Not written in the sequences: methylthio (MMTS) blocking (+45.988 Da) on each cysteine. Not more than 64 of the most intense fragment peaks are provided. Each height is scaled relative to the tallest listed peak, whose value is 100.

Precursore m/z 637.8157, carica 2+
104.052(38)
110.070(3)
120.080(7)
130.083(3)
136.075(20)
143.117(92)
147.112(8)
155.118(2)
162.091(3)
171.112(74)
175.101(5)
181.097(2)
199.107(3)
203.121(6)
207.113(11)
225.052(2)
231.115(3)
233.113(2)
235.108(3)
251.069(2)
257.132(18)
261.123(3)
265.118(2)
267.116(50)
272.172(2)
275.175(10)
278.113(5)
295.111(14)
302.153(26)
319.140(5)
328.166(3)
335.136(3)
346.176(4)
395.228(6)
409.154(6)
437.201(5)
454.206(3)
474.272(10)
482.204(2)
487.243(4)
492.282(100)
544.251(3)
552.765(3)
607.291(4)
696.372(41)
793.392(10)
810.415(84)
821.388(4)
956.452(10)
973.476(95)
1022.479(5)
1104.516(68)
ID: AVMYNGFPTFK
Reliability: 0.99
Modifications: none
Chemical formula: C61H87N13O15S
Cleavages seen: 7 of 10
Stretches of unproven order: A1-V2, G6-F7, T9-F10
Peak assignments: y1 at 147.112; y3 at 395.228; y4 at 492.282; y6 at 696.372; y7 at 810.415; y8 at 973.476; y8^2 at 487.243; y9 at 1104.516; y9^2 at 552.765; b2 at 171.112; b3 at 302.153; y4-18 at 474.272; y7-17 at 793.392; y8-17 at 956.452; y9-17^2 at 544.251; a2 at 143.117; int. PT-18 at 181.097; int. PT at 199.107; int. VM-28 at 203.121; int. VM at 231.115; int. MY-28 at 267.116; int. YN at 278.113; int. MY at 295.111; int. NGF at 319.140; int. FPT-18 at 328.166; int. YNG at 335.136; int. FPT at 346.176; int. MYN at 409.154; int. YNGF at 482.204; immonium M at 104.052; immonium F at 120.080; immonium Y at 136.075

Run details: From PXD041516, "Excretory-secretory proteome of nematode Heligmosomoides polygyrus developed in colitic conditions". Material from Heligmosomoides polygyrus bakeri was analysed. The sample: material: excretory-secretory products; time: L4 stage (6 days post infection). Proteolysis was carried out with trypsin. Instrument | LTQ Orbitrap Elite.